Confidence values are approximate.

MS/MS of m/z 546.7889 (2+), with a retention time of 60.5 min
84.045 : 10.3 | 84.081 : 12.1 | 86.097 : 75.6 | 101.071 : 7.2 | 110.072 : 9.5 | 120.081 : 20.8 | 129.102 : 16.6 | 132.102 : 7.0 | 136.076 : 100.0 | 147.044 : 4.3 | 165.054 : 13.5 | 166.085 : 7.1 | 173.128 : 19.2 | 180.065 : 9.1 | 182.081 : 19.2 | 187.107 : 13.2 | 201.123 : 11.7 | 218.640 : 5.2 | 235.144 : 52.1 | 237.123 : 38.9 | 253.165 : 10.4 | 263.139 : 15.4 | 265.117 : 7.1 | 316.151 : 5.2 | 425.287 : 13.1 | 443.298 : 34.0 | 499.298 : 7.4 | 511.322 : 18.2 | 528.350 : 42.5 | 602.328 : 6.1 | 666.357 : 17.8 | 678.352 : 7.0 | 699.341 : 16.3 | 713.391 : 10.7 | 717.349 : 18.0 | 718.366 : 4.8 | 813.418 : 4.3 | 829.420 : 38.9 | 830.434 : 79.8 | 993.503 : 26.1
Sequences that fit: {"VYLDRAQDL": "99%"}
Modifications: none; Precursor error: +1.9 ppm; Bond coverage: 5 of 8; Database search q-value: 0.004; Source protein: Extended synaptotagmin-1 (ESYT1, Q9BSJ8); Taxon: Homo sapiens
Ions assigned: 84.045 -> immonium Q-NH3, 86.097 -> immonium L/I, 101.071 -> immonium Q, 132.102 -> y1, 136.076 -> immonium Y, 235.144 -> a2, 263.139 -> b2, 602.328 -> y5, 699.341 -> y6-H2O, 717.349 -> y6, 813.418 -> y7-NH3, 829.420 -> b7-NH3, 830.434 -> y7, 993.503 -> y8

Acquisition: Organism of origin: Homo sapiens. Experimental condition: extract: MHC class I immunoprecipitated peptides. Protease treatment was omitted before the peptides were measured. For these measurements the instrument was orbitrap.